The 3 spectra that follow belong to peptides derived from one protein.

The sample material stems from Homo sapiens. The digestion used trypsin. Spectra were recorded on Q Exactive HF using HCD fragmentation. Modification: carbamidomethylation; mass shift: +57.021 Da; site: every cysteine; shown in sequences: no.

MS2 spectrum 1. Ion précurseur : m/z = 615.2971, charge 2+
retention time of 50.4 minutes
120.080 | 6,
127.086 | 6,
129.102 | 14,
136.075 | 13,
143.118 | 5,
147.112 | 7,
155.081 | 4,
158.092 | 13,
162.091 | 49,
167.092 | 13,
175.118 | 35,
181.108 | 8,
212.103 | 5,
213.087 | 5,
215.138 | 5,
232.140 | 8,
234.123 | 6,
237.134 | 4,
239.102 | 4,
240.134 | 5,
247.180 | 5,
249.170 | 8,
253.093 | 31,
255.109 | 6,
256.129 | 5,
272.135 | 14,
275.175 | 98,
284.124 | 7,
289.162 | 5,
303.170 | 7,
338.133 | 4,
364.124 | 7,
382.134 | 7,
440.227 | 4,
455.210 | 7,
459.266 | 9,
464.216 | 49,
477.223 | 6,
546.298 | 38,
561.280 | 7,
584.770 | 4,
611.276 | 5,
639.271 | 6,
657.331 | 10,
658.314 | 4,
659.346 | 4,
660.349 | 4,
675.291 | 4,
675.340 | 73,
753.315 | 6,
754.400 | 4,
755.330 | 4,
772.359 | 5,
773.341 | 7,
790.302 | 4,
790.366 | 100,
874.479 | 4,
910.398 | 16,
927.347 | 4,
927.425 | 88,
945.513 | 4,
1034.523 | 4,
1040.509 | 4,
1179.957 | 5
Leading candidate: [Delta:H(2)C(2)]-YLHDESGLNR
P(correct): 90%
Fragment matches: imm(Y) at 136.08; y_1-NH3 at 158.09; a_1 at 162.09; y_1 at 175.12; internal HD at 253.09; y_2-NH3 at 272.14; a_2 at 275.18; y_2 at 289.16; b_2 at 303.17; internal HDE-H2O at 364.12; internal HDE at 382.13; b_3 at 440.23; y_8-H2O^2+ at 455.21; y_4 at 459.27; y_8^2+ at 464.22; y_5 at 546.30; y_6-H2O at 657.33; y_6-NH3 at 658.31; y_6 at 675.34; b_6-H2O at 753.32; y_7-H2O at 772.36; y_7-NH3 at 773.34; y_7 at 790.37; y_8-NH3 at 910.40; y_8 at 927.43; y_9 at 1040.51

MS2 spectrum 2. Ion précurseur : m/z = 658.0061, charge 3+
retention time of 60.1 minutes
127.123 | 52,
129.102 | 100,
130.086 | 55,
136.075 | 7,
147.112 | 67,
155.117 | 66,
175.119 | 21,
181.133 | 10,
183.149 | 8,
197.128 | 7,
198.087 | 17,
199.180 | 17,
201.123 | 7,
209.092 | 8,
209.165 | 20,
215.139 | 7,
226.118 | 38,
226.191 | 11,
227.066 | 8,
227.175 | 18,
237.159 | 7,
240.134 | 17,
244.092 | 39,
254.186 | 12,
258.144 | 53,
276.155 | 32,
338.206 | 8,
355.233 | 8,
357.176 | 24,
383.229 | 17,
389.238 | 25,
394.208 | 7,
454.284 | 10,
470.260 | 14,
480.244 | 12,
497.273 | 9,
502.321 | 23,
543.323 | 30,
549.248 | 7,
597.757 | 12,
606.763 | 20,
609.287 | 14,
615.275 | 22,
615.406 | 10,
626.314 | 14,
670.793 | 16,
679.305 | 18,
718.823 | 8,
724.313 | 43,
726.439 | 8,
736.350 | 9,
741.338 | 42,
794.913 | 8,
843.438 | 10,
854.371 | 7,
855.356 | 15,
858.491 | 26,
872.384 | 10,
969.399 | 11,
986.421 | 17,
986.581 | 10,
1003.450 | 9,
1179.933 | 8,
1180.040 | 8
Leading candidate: [Delta:H(2)C(2)]-KVENEDMNKDQILLEK
P(correct): 90%
Fragment matches: a_1 at 127.12; y_1-H2O at 129.10; y_1-NH3 at 130.09; y_1 at 147.11; b_1 at 155.12; internal IL-CO at 199.18; a_2 at 226.19; internal IL at 227.18; b_2-NH3 at 237.16; b_4-H2O^2+ at 240.13; internal EN at 244.09; b_2 at 254.19; y_2-H2O at 258.14; y_2 at 276.16; a_3 at 355.23; internal DQI at 357.18; b_3 at 383.23; y_3 at 389.24; internal DQIL at 470.26; b_4-NH3 at 480.24; b_4 at 497.27; y_4 at 502.32; b_9-NH3^2+ at 549.25; b_10-NH3^2+ at 606.76; b_5-NH3 at 609.29; b_10^2+ at 615.28; y_5 at 615.41; b_5 at 626.31; b_11-NH3^2+ at 670.79; b_11^2+ at 679.31; b_6-NH3 at 724.31; y_6-NH3 at 726.44; b_6 at 741.34; b_7-H2O at 854.37; b_7-NH3 at 855.36; y_7 at 858.49; b_7 at 872.38; b_8-NH3 at 969.40; b_8 at 986.42; y_8 at 986.58

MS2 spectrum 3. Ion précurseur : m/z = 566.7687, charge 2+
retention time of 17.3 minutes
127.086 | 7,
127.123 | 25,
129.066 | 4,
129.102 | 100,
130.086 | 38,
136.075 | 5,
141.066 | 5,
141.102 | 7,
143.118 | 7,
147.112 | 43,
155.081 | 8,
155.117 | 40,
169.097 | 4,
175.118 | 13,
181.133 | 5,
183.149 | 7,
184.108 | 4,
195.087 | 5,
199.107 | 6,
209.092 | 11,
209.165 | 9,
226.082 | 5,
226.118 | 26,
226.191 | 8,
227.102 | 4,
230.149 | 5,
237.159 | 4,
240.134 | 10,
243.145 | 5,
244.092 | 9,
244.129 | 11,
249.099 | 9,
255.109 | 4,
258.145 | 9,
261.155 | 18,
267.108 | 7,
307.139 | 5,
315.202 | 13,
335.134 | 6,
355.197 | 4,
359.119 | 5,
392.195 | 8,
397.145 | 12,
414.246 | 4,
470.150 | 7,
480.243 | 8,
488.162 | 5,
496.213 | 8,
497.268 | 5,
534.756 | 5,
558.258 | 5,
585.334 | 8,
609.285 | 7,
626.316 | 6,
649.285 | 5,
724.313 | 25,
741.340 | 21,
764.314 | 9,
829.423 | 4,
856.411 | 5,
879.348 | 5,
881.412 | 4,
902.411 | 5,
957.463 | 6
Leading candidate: [Delta:H(2)C(2)]-KVENEDMNK
P(correct): 90%
Fragment matches: a_1 at 127.12; y_1-H2O at 129.10; y_1-NH3 at 130.09; y_1 at 147.11; b_1 at 155.12; internal EN-H2O at 226.08; a_2 at 226.19; b_2-NH3 at 237.16; b_4-H2O^2+ at 240.13; y_2-H2O at 243.15; internal EN at 244.09; y_2-NH3 at 244.13; y_2 at 261.16; internal NED at 359.12; y_3 at 392.20; b_4-NH3 at 480.24; internal ENED at 488.16; b_4 at 497.27; precursor-NH3^2+ at 558.26; b_5-NH3 at 609.29; b_5 at 626.32; b_6-NH3 at 724.31; b_6 at 741.34; y_7 at 879.35

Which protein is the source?
Septin-2 (SEPTIN2, Q15019).

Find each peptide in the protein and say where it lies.
YLHDESGLNR (129-138), KVENEDMNK (310-318), KVENEDMNKDQILLEK (310-325).

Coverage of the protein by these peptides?
Residues covered: 26; residues in the protein: 361; coverage: 7%.